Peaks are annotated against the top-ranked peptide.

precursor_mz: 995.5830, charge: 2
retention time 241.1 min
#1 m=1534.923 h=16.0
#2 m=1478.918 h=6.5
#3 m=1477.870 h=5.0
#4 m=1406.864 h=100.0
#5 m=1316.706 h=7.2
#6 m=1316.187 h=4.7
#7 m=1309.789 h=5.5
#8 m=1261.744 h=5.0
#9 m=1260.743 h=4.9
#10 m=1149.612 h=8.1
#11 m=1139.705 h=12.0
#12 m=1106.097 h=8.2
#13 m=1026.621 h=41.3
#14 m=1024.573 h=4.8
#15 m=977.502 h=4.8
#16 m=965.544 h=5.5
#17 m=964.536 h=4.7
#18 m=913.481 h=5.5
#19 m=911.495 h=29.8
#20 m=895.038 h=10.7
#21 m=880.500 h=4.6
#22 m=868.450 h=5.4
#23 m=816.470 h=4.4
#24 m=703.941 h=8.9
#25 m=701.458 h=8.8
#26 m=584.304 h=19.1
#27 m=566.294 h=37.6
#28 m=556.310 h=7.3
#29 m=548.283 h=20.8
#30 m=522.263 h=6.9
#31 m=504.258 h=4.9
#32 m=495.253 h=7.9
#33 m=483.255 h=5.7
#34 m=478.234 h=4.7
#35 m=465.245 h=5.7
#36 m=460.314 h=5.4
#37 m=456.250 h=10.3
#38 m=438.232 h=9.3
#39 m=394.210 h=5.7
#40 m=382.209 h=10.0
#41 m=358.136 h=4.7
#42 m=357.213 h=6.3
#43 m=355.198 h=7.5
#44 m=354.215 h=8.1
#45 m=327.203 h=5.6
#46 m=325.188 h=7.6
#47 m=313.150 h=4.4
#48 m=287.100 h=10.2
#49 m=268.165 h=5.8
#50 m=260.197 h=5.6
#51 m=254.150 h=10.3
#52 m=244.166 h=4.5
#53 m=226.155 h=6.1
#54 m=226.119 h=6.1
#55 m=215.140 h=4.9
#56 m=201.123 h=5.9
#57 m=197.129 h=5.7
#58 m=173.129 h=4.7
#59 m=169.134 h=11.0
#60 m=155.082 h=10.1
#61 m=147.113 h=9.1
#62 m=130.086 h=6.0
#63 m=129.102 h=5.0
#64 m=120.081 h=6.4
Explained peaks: {"147.113": "y(1)", "260.197": "y(2)", "460.314": "y(4)", "701.458": "y(6)", "1026.621": "y(9)", "1139.705": "y(10)", "1406.864": "y(13)", "703.941": "y(13) 2+", "1534.923": "y(15)", "456.250": "b(5)", "584.304": "b(7)", "129.102": "y(1)-H2O", "130.086": "y(1)-NH3", "438.232": "b(5)-H2O", "495.253": "b(6)-H2O", "566.294": "b(7)-H2O", "556.310": "a(7)", "155.082": "internal GP", "169.134": "internal PV-CO", "173.129": "internal LS-CO", "197.129": "internal PV", "201.123": "internal LS", "226.119": "internal GAP", "254.150": "internal GPV", "268.165": "internal PGL", "325.188": "internal PVGA", "355.198": "internal TGPV"}
Putative peptide: TTGPVGAPGLLPLDQLSLIK, 0.99
Mods: none
Error: +0.2 ppm
Explained intensity: 60%
Backbone bonds with an ion: 8 of 19
Protein match: Transcriptional-regulating factor 1 (TRERF1, Q96PN7)
Species: Homo sapiens
Measured neutral mass: 1989.151 Da
Stretches of unproven order: T1-V5, G6-A7, P8-L10, P12-D14, Q15-L16, S17-L18

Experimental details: Biological source: Homo sapiens. Sample conditions: material: cell line; strain: A2780. Proteins were subjected to digestion with trypsin. Fragment ions were generated by HCD.